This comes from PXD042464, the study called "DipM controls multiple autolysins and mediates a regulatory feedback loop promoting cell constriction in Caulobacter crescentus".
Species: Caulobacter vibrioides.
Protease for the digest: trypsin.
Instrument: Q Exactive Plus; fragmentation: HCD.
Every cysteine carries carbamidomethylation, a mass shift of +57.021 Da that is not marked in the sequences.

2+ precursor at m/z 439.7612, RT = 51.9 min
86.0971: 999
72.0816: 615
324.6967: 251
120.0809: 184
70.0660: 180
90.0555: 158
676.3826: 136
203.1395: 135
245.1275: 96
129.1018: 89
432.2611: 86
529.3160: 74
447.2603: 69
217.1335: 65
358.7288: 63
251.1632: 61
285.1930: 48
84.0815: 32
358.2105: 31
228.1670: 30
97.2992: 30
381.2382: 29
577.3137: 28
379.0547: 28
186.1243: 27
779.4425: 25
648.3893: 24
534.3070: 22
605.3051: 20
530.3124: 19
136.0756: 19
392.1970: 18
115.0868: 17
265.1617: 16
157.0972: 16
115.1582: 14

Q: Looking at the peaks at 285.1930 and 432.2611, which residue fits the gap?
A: Subtraction gives 147.0681, which matches the residue mass of phenylalanine (F) (147.0684).

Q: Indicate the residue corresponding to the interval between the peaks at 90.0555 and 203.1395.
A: The observed gap, 113.0840, agrees with the residue mass of leucine or isoleucine (L/I), 113.0841.

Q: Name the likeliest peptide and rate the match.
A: VGKFPFLA (very strong, 99%)

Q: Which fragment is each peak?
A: Imm-L/I (86.0971) | Imm-V (72.0816) | Imm-F (120.0809) | Imm-P (70.0660) | y(1) (90.0555) | b(6) (676.3826) | y(2) (203.1395) | internal FP (245.1275) | a(2) (129.1018) | b(4) (432.2611) | b(5) (529.3160) | y(4) (447.2603) | internal FP-CO (217.1335) | b(3) (285.1930) | Imm-K-NH3 (84.0815) | internal PFL (358.2105) | internal GK (186.1243) | y(7) (779.4425) | a(6) (648.3893) | internal FPF (392.1970) | b(5)^2 (265.1617) | b(2) (157.0972)

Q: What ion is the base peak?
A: For m/z 86.0971, the assignment is Imm-L/I: the immonium ion of leucine or isoleucine.

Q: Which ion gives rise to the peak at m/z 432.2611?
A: m/z 432.2611 = b(4); the first 4 residues (VGKF), charge 1+.

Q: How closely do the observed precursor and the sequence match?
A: The computed m/z is 439.7604; the error is therefore +1.9 ppm.

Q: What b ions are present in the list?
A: b2, b3, b4, b5 and b6.